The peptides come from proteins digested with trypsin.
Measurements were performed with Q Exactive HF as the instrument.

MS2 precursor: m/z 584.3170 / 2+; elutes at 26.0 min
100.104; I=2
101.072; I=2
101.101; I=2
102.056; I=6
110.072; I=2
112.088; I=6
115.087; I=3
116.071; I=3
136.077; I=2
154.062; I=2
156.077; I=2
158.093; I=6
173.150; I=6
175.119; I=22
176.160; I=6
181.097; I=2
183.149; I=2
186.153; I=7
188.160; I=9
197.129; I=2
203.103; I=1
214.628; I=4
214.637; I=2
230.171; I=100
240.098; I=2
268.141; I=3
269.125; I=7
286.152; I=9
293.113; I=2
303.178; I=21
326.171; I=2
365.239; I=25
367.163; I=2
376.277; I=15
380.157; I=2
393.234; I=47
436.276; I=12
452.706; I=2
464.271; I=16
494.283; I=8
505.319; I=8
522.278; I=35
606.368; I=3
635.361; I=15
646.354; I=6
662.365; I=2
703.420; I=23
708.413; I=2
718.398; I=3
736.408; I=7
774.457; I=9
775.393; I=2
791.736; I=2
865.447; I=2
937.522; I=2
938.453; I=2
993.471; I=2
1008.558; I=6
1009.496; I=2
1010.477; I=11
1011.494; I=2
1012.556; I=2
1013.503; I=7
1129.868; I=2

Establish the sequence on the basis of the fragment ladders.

A neutral mass of 1166.619 Da follows from the precursor at m/z 584.3170 with charge 2+.

y ladder, starting at 19.018 for water plus a proton, read from the C-terminus:
y1 175.119: +156.101 = R
y2 303.178: +128.059 = Q
y? 646.354: +343.176 = a gap (residues unknown)
y? 775.393: +129.039 = E
Gap from the last y ion to MH+: 392.23 = Y with the terminal +229.16

b ladder, read from the N-terminal end, beginning with a proton (1.007):
b1 393.234: +392.227 = Y with the terminal +229.16
b2 522.278: +129.044 = E
b3 635.361: +113.083 = L/I
b4 736.408: +101.047 = T
b5 865.447: +129.039 = E
Step from the final b ion to the whole peptide (MH+ - H2O): 284.17 = a gap that could be Q + R

It matches (tmt)-YEITEQR, which is 1166.613 Da by calculation. Note that the steps do not separate L from I.

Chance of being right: 99%
Peaks accounted for: 101.072: Q immonium, 102.056: E immonium, 112.088: R-NH3 immonium, 136.077: Y immonium, 158.093: y1-NH3, 175.119: y1, 230.171: cleaved tag, 286.152: y2-NH3, 303.178: y2, 365.239: a1, 393.234: b1, 494.283: a2, 522.278: b2, 635.361: b3, 646.354: y5, 708.413: a4, 718.398: b4-H2O, 736.408: b4, 775.393: y6, 865.447: b5